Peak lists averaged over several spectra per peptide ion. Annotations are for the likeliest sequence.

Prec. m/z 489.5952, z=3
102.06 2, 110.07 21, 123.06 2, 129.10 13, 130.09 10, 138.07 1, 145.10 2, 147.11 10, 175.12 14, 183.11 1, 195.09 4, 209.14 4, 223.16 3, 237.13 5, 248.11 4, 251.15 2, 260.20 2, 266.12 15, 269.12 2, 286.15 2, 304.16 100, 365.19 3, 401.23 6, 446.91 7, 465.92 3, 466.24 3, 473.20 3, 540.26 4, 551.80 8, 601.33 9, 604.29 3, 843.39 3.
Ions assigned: immonium E at 102.06 | immonium H at 110.07 | y1-H2O at 129.10 | y1-NH3 at 130.09 | y1 at 147.11 | b3-H2O at 248.11 | y2 at 260.20 | b3 at 266.12 | b4 at 365.19 | y6++ at 401.23 | y11+++ at 446.91 | y12+++ at 465.92 | b5 at 466.24 | b10++ at 540.26 | y9++ at 551.80 | y10++ at 601.33 | b11++ at 604.29
Top hit: AGHVTAEQREQIK
Match confidence: almost certain
Lower-ranked matches: nothing close
Modifications: none; Elemental formula: C61H103N21O21; Calculated mass: 1465.7637 Da; Matched intensity: 45%; Protein: Uncharacterized protein YbiU (ybiU, P75791); Order not shown by the fragments: A6-E7, Q8-E10

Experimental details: The origin of the sample is Escherichia coli. Peptides were fragmented with HCD.